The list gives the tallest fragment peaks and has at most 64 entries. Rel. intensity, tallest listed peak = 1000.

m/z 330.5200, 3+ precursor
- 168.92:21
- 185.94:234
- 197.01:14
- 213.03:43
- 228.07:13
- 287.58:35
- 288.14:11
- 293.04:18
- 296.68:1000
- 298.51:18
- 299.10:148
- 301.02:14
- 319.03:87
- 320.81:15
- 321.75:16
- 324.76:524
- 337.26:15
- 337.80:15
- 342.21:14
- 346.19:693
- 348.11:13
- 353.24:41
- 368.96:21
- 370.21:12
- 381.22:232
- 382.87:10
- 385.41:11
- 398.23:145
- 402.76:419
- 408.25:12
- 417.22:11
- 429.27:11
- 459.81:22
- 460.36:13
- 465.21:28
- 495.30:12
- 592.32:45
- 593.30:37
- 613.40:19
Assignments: 296.68 -> y6(2+) or b6(2+); 346.19 -> y7(2+); 324.76 -> precursor-H2O(3+); 402.76 -> y8(2+); 185.94 -> b2; 381.22 -> b4-NH3 or y4-NH3; 299.10 -> b3; 398.23 -> y4 or b4; 459.81 -> y9(2+)
Leading candidate: ANLVPPHGGK, 99%
Formula: C44H72N14O12
Error: -7.3 ppm
Explained intensity: 84%
Bond coverage: 3 of 9
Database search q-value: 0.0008
Protein match: sulfate adenylyltransferase (sat, A0A975BU56)
Position in protein: 2-11
Protein's organism: Desulfonema magnum
Measured neutral mass: 988.538 Da
Order taken from the database: V4-K10

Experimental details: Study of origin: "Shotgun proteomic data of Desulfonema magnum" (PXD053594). The sample was sourced from Desulfonema magnum str. Montpellier. Experimental condition: material: cells; medium: butyrate; extract: whole-cell lysate, in-solution tryptic digest (shotgun). The digestion used trypsin. MS instrument: Bruker Daltonics amaZon series. Fragments were measured at unit resolution, so match them within 0.5 m/z.